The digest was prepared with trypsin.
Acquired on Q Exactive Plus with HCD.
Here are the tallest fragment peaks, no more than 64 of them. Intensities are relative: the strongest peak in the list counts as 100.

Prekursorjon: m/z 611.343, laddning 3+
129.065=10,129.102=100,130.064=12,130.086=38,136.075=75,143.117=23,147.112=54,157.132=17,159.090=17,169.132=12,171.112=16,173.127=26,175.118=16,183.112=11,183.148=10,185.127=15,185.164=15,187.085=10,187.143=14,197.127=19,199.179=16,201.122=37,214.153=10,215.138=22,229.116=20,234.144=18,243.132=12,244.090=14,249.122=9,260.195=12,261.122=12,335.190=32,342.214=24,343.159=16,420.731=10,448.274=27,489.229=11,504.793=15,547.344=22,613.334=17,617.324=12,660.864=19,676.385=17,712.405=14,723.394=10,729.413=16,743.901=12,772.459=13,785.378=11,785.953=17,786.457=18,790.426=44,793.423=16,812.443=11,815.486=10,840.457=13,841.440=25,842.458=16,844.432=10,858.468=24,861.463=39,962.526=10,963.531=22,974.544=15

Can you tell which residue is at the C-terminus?
K = lysine.

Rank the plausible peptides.
QIKPYVELANEVLTSK
Estimated probability: 0.99
Not ruled out: none

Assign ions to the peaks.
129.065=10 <unknown>,129.102=100 <y1-H2O>,130.064=12 <unknown>,130.086=38 <y1-NH3>,136.075=75 <Y immonium>,143.117=23 <unknown>,147.112=54 <y1>,157.132=17 <int. LA-CO>,159.090=17 <unknown>,169.132=12 <unknown>,171.112=16 <unknown>,173.127=26 <unknown>,175.118=16 <unknown>,183.112=11 <unknown>,183.148=10 <unknown>,185.127=15 <int. LA>,185.164=15 <unknown>,187.085=10 <unknown>,187.143=14 <int. LT-CO>,197.127=19 <int. LT-H2O>,199.179=16 <unknown>,201.122=37 <int. VE-CO>,214.153=10 <a2>,215.138=22 <int. LT>,229.116=20 <int. VE>,234.144=18 <y2>,243.132=12 <int. EL>,244.090=14 <int. NE>,249.122=9 <unknown>,260.195=12 <unknown>,261.122=12 <int. PY>,335.190=32 <y3>,342.214=24 <unknown>,343.159=16 <int. NEV>,420.731=10 <b7-H2O^2>,448.274=27 <y4>,489.229=11 <int. PYVE>,504.793=15 <unknown>,547.344=22 <y5>,613.334=17 <b5-NH3>,617.324=12 <unknown>,660.864=19 <unknown>,676.385=17 <y6>,712.405=14 <b6-NH3>,723.394=10 <unknown>,729.413=16 <unknown>,743.901=12 <unknown>,772.459=13 <unknown>,785.378=11 <unknown>,785.953=17 <unknown>,786.457=18 <unknown>,790.426=44 <y7>,793.423=16 <unknown>,812.443=11 <unknown>,815.486=10 <unknown>,840.457=13 <b7-H2O>,841.440=25 <b7-NH3>,842.458=16 <unknown>,844.432=10 <y8-NH3>,858.468=24 <b7>,861.463=39 <y8>,962.526=10 <unknown>,963.531=22 <unknown>,974.544=15 <y9>

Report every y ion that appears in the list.
y1, y2, y3, y4, y5, y6, y7, y8 and y9.

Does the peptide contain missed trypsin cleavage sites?
There are none.

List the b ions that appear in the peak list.
b7.